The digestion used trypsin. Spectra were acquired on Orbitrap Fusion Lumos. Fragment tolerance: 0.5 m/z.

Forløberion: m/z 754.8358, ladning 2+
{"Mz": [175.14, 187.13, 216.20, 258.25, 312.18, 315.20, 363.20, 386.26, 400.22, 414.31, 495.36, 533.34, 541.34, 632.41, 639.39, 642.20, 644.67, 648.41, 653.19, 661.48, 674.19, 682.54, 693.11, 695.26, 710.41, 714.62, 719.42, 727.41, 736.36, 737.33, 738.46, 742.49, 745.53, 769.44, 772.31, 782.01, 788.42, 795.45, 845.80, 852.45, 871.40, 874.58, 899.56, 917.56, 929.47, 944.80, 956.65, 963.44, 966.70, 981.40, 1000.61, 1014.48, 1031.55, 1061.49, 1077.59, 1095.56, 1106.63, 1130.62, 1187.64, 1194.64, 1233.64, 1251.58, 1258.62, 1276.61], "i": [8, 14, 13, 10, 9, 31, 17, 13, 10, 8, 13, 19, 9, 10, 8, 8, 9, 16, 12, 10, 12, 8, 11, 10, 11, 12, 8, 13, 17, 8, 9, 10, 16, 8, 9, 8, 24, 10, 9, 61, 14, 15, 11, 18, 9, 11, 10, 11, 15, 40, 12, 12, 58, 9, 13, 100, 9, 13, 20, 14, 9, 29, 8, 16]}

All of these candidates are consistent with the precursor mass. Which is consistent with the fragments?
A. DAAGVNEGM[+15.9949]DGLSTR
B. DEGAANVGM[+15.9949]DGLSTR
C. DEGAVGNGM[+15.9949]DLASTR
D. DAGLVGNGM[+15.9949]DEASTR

Result: A, DAAGVNEGM[+15.9949]DGLSTR. Matched b and y ions: 17 for A, 9 for B, 4 for C and 5 for D.

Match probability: 99%
Fragment matches: 175.14 -> y1, 363.20 -> y3, 533.34 -> y5, 648.41 -> y6, 795.45 -> y7, 852.45 -> y8, 981.40 -> y9, 1095.56 -> y10, 1194.64 -> y11, 1251.58 -> y12, 187.13 -> b2, 315.20 -> b4, 414.31 -> b5, 963.44 -> y9-H2O, 639.39 -> b7-H2O, 386.26 -> a5, 258.25 -> b3 or y2-H2O, 1233.64 -> b13 or y12-H2O